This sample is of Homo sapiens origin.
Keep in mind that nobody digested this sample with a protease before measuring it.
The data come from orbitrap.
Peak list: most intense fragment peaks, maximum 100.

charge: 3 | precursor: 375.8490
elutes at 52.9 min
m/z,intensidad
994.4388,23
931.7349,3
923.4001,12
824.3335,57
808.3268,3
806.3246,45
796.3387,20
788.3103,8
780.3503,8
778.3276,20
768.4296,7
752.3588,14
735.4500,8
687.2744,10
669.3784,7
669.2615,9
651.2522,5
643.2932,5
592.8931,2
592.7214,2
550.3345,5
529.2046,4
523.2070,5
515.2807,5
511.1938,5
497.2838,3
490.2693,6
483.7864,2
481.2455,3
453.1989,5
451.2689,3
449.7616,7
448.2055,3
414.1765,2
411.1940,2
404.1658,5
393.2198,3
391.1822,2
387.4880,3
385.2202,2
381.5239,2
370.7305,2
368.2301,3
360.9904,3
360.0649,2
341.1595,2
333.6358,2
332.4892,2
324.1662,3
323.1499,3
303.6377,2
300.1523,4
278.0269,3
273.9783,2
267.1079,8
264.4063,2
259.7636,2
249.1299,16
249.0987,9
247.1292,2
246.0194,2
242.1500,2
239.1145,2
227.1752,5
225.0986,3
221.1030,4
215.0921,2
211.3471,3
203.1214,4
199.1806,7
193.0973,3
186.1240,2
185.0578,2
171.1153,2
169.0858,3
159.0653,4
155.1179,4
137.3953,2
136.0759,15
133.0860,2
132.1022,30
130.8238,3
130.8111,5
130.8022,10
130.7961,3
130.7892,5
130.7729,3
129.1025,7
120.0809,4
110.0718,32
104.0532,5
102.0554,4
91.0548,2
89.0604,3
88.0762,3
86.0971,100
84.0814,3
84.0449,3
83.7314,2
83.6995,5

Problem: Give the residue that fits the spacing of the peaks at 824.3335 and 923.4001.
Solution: Observed difference: 99.0666. Matching residue: valine (V). Residue mass: 99.0684.

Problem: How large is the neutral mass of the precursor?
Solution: A neutral mass of 1124.525 Da follows from (m/z − 1.00728) × 3.

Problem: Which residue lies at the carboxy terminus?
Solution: It is leucine or isoleucine (L/I).

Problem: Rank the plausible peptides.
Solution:
- EHFDASHVAL [99%]

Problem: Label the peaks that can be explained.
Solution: 84.0449 is imm E-H2O, 86.0971 is imm L/I, 102.0554 is a(1), 110.0718 is imm H, 120.0809 is imm F, 132.1022 is y(1), 225.0986 is internal SH, 239.1145 is a(2), 249.0987 is b(2)-H2O, 267.1079 is b(2), 324.1662 is internal SHV, 414.1765 is b(3), 453.1989 is b(8)-H2O²⁺, 511.1938 is b(4)-H2O, 529.2046 is b(4), 669.2615 is b(6)-H2O, 687.2744 is b(6), 796.3387 is a(7), 806.3246 is b(7)-H2O, 824.3335 is b(7), 923.4001 is b(8), 994.4388 is b(9)

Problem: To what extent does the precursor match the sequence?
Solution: Calculated m/z: 375.8490; error: +0.1 ppm.